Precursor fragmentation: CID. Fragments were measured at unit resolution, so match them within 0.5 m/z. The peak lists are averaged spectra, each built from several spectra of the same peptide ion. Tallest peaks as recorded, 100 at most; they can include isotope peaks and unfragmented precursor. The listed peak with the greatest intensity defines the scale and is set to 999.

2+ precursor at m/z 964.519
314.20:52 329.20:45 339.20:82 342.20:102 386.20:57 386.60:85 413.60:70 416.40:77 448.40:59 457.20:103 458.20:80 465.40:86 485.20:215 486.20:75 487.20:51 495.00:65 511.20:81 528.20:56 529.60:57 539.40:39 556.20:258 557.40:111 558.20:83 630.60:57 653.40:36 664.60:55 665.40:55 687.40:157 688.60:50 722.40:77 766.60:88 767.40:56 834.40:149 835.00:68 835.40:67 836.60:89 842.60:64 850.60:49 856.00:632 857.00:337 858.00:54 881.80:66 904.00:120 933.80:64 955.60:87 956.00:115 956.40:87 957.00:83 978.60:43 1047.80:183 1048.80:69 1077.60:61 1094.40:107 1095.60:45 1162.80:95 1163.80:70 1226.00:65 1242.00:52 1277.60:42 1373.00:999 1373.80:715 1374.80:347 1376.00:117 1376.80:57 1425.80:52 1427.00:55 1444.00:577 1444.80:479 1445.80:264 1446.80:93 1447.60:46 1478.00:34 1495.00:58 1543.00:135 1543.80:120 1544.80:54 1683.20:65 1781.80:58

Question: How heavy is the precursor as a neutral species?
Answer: 1927.023 Da, obtained as 2 × (m/z − 1.00728).

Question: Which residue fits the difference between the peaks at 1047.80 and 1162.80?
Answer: The observed gap, 115.00, agrees with the residue mass of aspartate (D), 115.03.

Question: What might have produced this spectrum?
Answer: GC[+57.0215]PAVAPIDNVFGTLGLVK
ID confidence: 99%
Could also be: nothing close

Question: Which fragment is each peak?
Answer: 342.20 is y3-17; 386.20 is b4; 416.40 is y4; 457.20 is a5; 485.20 is b5; 486.20 is b5+i; 528.20 is a6; 529.60 is y5; 556.20 is b6; 630.60 is y6; 653.40 is b7; 687.40 is y7; 688.60 is y7+i; 722.40 is y14^2; 766.60 is b8; 767.40 is b8+i; 834.40 is y8; 856.00 is y17^2; 933.80 is y9; 955.60 is p-18^2; 956.40 is p-17^2; 978.60 is b10-17; 1047.80 is y10; 1048.80 is y10+i; 1077.60 is b11-17; 1094.40 is b11; 1095.60 is b11+i; 1162.80 is y11; 1163.80 is y11+i; 1373.00 is y13; 1373.80 is y13+i; 1425.80 is y14-18; 1444.00 is y14; 1444.80 is y14+i; 1543.00 is y15; 1543.80 is y15+i; 1781.80 is b18